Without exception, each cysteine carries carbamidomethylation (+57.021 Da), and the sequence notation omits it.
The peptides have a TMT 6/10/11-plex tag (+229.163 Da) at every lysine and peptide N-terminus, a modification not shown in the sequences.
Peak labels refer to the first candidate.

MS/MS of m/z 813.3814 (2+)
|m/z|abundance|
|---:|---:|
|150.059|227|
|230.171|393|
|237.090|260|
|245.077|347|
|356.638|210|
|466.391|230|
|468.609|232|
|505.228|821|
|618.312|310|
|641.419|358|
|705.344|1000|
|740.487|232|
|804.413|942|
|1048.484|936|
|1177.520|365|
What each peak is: {"705.344": "b4+", "804.413": "b5+", "1048.484": "b7+", "505.228": "b2+", "230.171": "tag ion", "1177.520": "b8+", "245.077": "int ED", "618.312": "b3+", "237.090": "y2+", "150.059": "y1+"}
Plausible peptides:
  CDLSVEDEVLSM	0.99
Mods: only the fixed ones; Mass error: -2.7 ppm; Intensity explained: 82%; Bonds covered: 8 of 11; Observed mass: 1624.748 Da; Termini: one end was not made by the enzyme; Order not shown by the fragments: C1-D2, E6-D7, V9-L10

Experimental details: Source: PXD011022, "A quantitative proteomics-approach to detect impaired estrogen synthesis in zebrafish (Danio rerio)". Biological source: Danio rerio. The sample: material: liver; time: 21 days exposure. Digestion protease: trypsin. The mass spectrometer used for acquisition was Q Exactive.